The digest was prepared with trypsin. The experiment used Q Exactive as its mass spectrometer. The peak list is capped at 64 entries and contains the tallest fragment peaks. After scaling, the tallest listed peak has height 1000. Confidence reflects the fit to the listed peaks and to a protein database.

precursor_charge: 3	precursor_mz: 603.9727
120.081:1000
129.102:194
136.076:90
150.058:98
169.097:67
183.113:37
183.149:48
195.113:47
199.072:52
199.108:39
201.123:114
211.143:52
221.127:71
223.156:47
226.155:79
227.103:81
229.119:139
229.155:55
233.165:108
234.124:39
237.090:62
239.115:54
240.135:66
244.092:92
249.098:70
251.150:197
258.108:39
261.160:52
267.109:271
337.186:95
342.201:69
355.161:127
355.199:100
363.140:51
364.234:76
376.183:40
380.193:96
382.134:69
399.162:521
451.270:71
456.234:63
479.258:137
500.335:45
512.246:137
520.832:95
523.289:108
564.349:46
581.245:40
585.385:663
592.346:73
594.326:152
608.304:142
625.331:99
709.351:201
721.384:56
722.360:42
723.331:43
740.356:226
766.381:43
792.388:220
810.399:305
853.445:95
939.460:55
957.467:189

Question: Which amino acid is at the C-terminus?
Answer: Asparagine, N.

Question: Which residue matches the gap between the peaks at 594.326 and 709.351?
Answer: The gap is 115.025, which matches aspartate (D), residue mass 115.027.

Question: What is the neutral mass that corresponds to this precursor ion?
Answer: 1808.896 Da, calculated as (m/z − 1.00728) × 3.

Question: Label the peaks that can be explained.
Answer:
120.081 immonium F
169.097 b(3)-H2O^2+
199.108 internal PE-CO
201.123 internal LD-CO
223.156 internal LH-CO
226.155 b(2)
227.103 internal PE
229.119 internal LD
233.165 internal FL-CO
239.115 internal HE-CO
240.135 internal PAA
244.092 y(2)-H2O
249.098 internal HE-H2O
251.150 internal LH
258.108 internal AAD
261.160 internal FL
267.109 internal HE
337.186 b(3)-H2O
342.201 internal LDL
355.161 internal PAAD
355.199 b(3)
364.234 internal LLH
380.193 internal LHE
382.134 y(3)-NH3
399.162 y(3)
479.258 internal DLLH
512.246 y(4)
523.289 b(5)
594.326 b(6)
608.304 y(5)-NH3
625.331 y(5)
709.351 b(7)
723.331 y(6)-NH3
740.356 y(6)
792.388 b(8)-H2O
810.399 b(8)
853.445 y(7)
939.460 b(9)-H2O
957.467 b(9)

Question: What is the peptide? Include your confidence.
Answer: KPEPAADTFLDLLHEN
Confidence: almost certain
Could also be: none

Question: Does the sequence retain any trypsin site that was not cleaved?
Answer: None were missed.

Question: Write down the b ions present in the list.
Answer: b2, b3, b5, b6, b7, b8 and b9.

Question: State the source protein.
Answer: 60S ribosomal protein (AA0117_g3753, A0A177DWF9, Alternaria alternata), residues 356 to 371.